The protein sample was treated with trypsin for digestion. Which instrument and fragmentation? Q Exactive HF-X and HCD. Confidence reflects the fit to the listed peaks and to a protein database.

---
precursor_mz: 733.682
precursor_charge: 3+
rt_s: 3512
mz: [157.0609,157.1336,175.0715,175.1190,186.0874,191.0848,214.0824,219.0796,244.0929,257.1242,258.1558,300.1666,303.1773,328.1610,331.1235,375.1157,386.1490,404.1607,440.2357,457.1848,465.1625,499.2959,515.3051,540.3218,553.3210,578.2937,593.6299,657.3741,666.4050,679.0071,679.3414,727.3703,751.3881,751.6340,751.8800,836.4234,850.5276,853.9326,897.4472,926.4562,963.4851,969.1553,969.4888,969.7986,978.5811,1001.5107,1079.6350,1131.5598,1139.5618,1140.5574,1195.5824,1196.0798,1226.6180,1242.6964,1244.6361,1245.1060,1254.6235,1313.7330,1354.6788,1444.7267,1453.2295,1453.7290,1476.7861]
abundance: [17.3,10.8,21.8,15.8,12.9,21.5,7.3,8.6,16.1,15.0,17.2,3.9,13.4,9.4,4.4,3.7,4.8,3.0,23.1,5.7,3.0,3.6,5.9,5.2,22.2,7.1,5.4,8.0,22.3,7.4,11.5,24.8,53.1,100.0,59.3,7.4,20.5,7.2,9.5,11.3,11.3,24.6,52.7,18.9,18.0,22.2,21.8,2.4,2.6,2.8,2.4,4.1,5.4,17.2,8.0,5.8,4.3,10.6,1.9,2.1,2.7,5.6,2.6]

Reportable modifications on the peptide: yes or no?
No reportable modification.

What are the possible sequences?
{"SSSSGSDDYAYTQALLLHQR": "99%"}

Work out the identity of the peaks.
157.06 b2-H2O | 175.07 b2 | 175.12 y1 | 244.09 b3-H2O | 303.18 y2 | 331.12 b4-H2O | 375.12 internal GSDD | 440.24 y3 | 465.16 internal DDYA | 540.32 y9^2 | 553.32 y4 | 657.37 y11^2 | 666.41 y5 | 850.53 y7 | 853.93 y14^2 | 897.45 y15^2 | 978.58 y8 | 1079.64 y9 | 1242.70 y10 | 1313.73 y11 | 1476.79 y12

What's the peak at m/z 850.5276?
Peak at m/z 850.5276, assigned y7: the last 7 residues (ALLLHQR), charge 1+.

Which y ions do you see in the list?
y1, y2, y3, y4, y5, y7, y8, y9, y10, y11, y12, y14 and y15.

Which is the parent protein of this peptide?
TGF-beta-activated kinase 1 and MAP3K7-binding protein 3 (Tab3, Q571K4), residues 508 to 527.

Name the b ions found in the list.
b2.